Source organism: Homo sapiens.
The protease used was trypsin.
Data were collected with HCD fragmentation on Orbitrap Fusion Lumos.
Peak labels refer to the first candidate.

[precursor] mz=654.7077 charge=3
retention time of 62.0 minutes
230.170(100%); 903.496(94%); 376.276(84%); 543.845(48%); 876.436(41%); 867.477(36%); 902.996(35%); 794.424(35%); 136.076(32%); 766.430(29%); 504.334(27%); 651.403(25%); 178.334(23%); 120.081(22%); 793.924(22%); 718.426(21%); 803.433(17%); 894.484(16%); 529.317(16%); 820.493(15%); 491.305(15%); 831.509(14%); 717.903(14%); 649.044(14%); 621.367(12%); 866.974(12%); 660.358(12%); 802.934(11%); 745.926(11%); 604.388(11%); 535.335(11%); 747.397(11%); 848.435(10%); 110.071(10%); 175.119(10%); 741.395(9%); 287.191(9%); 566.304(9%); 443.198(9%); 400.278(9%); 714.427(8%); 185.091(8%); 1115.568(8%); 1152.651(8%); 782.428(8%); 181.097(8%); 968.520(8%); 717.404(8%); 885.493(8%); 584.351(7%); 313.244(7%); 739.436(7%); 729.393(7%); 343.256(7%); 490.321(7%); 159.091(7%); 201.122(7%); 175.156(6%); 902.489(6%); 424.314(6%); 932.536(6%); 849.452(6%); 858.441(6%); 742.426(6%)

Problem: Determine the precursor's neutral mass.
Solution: Result 1961.101 Da; calc: (m/z − 1.00728) × 3.

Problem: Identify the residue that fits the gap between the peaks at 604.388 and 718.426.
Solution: The two peaks differ by 114.038; this matches asparagine (N), residue mass 114.043.

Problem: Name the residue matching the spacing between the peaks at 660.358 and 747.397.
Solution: Peak-to-peak difference 87.039; matches serine (S), residue mass 87.032.

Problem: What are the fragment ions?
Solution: y1 = 376.276 | y2 = 491.305 | y3 = 604.388 | y4 = 718.426 | y5 = 831.509 | y7^2 = 543.845 | y10^2 = 717.404 | b1 = 287.191 | b2 = 400.278 | b3 = 529.317 | b4 = 660.358 | b5 = 747.397 | b6 = 876.436 | b8^2 = 566.304 | b12^2 = 793.924 | y7-NH3^2 = 535.335 | a6 = 848.435 | cleaved tag = 230.170 | b12^2 iso1 = 794.424

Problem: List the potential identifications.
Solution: (tmt)-GIEMSEVRLNLDK(tmt)
Match confidence: 99%
Could also be: nothing close